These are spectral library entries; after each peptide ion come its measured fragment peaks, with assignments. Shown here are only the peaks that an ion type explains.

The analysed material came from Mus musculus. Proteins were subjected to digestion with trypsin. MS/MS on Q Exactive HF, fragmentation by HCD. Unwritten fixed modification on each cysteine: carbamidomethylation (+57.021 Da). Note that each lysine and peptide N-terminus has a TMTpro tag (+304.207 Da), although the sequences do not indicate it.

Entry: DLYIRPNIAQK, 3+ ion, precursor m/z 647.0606
mz=136.076 int=42 immonium Y
mz=305.214 int=54 intact tag
mz=325.187 int=10 int(PNI)
mz=420.241 int=73 b1
mz=451.320 int=100 y1
mz=533.325 int=39 b2
mz=562.351 int=14 y2-NH3
mz=579.379 int=14 y2
mz=650.416 int=28 y3
mz=696.390 int=46 b3
mz=760.468 int=39 y10 2+
mz=763.500 int=9 y4
mz=809.468 int=14 b4
mz=948.546 int=19 b5-NH3
mz=974.594 int=14 y6
How sure: firm, 99%

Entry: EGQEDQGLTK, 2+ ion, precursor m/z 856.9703
mz=305.215 int=57 intact tag
mz=406.262 int=31 a1
mz=434.257 int=91 b1
mz=451.320 int=93 y1
mz=491.278 int=23 b2
mz=552.368 int=92 y2
mz=591.342 int=14 a3
mz=601.330 int=5 b3-H2O
mz=619.337 int=39 b3
mz=665.452 int=24 y3
mz=720.387 int=12 a4
mz=722.474 int=47 y4
mz=748.380 int=28 b4
mz=832.520 int=10 y5-H2O
mz=833.506 int=33 y5-NH3
mz=845.396 int=6 b5-H2O
mz=850.532 int=32 y5
mz=863.407 int=100 b5
mz=963.469 int=9 a6
mz=965.559 int=19 y6
mz=991.466 int=33 b6
mz=1048.486 int=39 b7
mz=1094.599 int=10 y7
mz=1133.579 int=13 a8
mz=1161.571 int=33 b8
mz=1244.605 int=7 b9-H2O
mz=1262.618 int=8 b9
mz=1279.680 int=21 y9
How sure: firm, 99%

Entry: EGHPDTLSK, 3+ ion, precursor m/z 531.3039
mz=167.093 int=9 int(GH-CO)
mz=185.092 int=18 int(PD-CO)
mz=195.088 int=9 int(GH)
mz=201.124 int=3 int(LS)
mz=213.087 int=61 int(PD)
mz=217.083 int=4 int(DT)
mz=235.120 int=3 int(HP)
mz=296.124 int=39 int(PDT-H2O)
mz=305.215 int=21 intact tag
mz=314.135 int=34 int(PDT)
mz=314.672 int=19 b3 2+
mz=406.262 int=8 a1
mz=420.713 int=33 b5 2+
mz=434.257 int=48 b1
mz=451.320 int=43 y1
mz=462.231 int=20 b6-H2O 2+
mz=463.285 int=3 a2
mz=471.236 int=4 b6 2+
mz=491.279 int=79 b2
mz=514.252 int=3 int(PDTLS)
mz=520.343 int=4 y2-H2O
mz=538.353 int=100 y2
mz=600.343 int=74 a3
mz=628.338 int=72 b3
mz=651.437 int=24 y3
mz=752.485 int=21 y4
mz=840.419 int=4 b5
mz=867.511 int=13 y5
mz=964.565 int=10 y6
How sure: firm, 99%

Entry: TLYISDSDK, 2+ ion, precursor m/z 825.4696
mz=136.076 int=14 immonium Y
mz=305.215 int=73 intact tag
mz=378.268 int=14 a1
mz=406.262 int=86 b1
mz=451.320 int=100 y1
mz=491.353 int=14 a2
mz=501.336 int=20 b2-H2O
mz=519.347 int=72 b2
mz=566.347 int=15 y2
mz=653.380 int=42 y3
mz=654.415 int=25 a3
mz=682.410 int=81 b3
mz=767.500 int=11 a4
mz=768.407 int=11 y4
mz=795.494 int=25 b4
mz=855.439 int=29 y5
mz=968.522 int=9 y6
mz=997.554 int=15 b6
mz=1131.588 int=6 y7
mz=1199.610 int=10 b8
How sure: firm, 99%

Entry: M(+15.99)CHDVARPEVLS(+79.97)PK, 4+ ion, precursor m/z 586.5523
mz=274.690 int=17 y2 2+
mz=305.215 int=58 intact tag
mz=327.214 int=8 int(VAR)
mz=375.174 int=11 b3 2+
mz=432.687 int=32 b4 2+
mz=451.320 int=100 y1
mz=452.250 int=23 b1
mz=472.895 int=10 b9 3+
mz=473.229 int=12 b9 3+ isotope
mz=528.325 int=7 y7-H3PO4 2+
mz=548.282 int=40 b2-CH4SO
mz=548.373 int=77 y2
mz=568.306 int=7 y7-H2O 2+
mz=612.281 int=13 b2
mz=617.394 int=11 y3-H3PO4
mz=641.894 int=10 y9-H3PO4 2+
mz=691.428 int=31 y10-H3PO4 2+
mz=708.838 int=17 b9 2+
mz=748.943 int=29 y11-H3PO4 2+
mz=749.443 int=29 y11-H3PO4 2+ isotope
mz=800.369 int=15 b4-CH4SO
mz=817.473 int=7 y12-H3PO4 2+
How sure: firm, 99%